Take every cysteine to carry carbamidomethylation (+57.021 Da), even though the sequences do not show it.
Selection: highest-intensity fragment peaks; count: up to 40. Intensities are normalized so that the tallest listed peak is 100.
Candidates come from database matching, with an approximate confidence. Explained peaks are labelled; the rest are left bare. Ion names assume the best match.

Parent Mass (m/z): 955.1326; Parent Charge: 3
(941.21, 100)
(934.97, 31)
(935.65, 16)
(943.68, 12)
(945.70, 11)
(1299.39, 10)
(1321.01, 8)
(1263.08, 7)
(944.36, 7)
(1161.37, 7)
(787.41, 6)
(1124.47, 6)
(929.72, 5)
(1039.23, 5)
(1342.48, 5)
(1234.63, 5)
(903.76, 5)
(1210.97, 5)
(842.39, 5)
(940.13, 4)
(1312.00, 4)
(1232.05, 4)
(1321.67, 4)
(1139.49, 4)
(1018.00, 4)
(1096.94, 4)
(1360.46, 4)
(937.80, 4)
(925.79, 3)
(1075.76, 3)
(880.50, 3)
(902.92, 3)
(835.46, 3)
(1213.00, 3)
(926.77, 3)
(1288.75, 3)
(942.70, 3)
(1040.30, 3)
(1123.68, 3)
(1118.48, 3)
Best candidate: unknown
Precursor neutral mass: 2862.376 Da

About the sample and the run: The sample was taken from Mus musculus. Protease: trypsin. Fragmentation: CID; instrument: LTQ Orbitrap Elite. Fragment m/z values are accurate only to about 0.5.